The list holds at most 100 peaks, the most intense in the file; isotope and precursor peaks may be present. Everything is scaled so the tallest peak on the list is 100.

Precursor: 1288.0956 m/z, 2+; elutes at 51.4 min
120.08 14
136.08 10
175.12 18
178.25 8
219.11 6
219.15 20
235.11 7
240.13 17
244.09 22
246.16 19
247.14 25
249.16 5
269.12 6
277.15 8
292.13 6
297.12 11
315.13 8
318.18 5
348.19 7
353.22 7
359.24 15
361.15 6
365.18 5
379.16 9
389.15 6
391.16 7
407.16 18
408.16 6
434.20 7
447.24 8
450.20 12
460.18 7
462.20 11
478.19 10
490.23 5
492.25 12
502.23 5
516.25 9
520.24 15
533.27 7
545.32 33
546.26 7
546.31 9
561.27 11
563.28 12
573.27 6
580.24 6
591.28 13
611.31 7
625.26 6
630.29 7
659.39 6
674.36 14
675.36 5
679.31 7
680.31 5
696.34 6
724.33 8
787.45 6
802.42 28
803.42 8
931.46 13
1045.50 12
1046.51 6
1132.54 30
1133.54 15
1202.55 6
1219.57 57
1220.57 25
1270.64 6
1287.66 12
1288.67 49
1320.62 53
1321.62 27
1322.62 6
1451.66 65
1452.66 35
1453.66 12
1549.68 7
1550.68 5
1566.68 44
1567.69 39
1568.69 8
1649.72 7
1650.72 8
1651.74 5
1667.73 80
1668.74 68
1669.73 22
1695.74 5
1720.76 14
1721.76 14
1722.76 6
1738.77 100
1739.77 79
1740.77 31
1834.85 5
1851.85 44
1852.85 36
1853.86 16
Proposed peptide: VFAN(deam)GAYLATDMTSSNEQEWLAR
Est. probability: 98%
Chemical formula: C112H167N29O39S; Monoisotopic mass: 2574.1697 Da; Intensity explained: 79%; Backbone bonds with an ion: 20 of 22; Order not fixed by the main ion series: V1-F2, N4-G5
Marked peaks: 1738.77 -> y15; 1667.73 -> y14; 1739.77 -> y15 M+1; 1668.74 -> y14 M+1; 1451.66 -> y12; 1219.57 -> y10; 1320.62 -> y11; 1851.85 -> y16; 1566.68 -> y13; 1567.69 -> y13 M+1; 1852.85 -> y16 M+1; 1452.66 -> y12 M+1; 545.32 -> y4; 1740.77 -> y15 M+2; 1132.54 -> y9; 802.42 -> y6; 1321.62 -> y11 M+1; 247.14 -> b2; 1220.57 -> y10 M+1; 1669.73 -> y14 M+2; 244.09 -> internal NE; 219.15 -> a2; 246.16 -> y2; 407.16 -> internal N(deam)GAY; 175.12 -> y1; 1853.86 -> y16 M+2; 1133.54 -> y9 M+1; 359.24 -> y3; 120.08 -> immonium F; 1720.76 -> y15-H2O; 1721.76 -> y15-H2O M+1; 674.36 -> y5; 931.46 -> y7; 1045.50 -> y8; 1453.66 -> y12 M+2; 561.27 -> b6; 136.08 -> immonium Y; 1568.69 -> y13 M+2; 277.15 -> internal YL; 1650.72 -> y14-H2O M+1; 315.13 -> internal AN(deam)GA; 724.33 -> b7; 803.42 -> y6 M+1; 1649.72 -> y14-H2O; 348.19 -> internal AYL; 533.27 -> a6; 235.11 -> internal AY; 391.16 -> internal FAN(deam)G; 1722.76 -> y15-H2O M+2; 1322.62 -> y11 M+2; 1202.55 -> y10-NH3; 696.34 -> a7; 1046.51 -> y8 M+1; 408.16 -> internal N(deam)GAY M+1; 292.13 -> internal GAY; 219.11 -> internal FA; 1651.74 -> y14-H2O M+2; 249.16 -> internal YL-CO; 318.18 -> b3; 675.36 -> y5 M+1; 490.23 -> b5

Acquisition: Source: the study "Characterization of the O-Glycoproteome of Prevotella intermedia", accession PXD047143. Sample source (organism): Prevotella intermedia ATCC 25611 = DSM 20706. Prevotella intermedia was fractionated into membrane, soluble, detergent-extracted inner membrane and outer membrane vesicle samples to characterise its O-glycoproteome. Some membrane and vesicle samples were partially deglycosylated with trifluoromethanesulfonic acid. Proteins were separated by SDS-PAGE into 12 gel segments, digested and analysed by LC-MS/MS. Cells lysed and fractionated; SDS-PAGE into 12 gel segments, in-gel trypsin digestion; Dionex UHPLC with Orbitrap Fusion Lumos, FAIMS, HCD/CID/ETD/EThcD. The sample: strain: ATCC 25611. The protease used was trypsin. The data come from Orbitrap Fusion Lumos.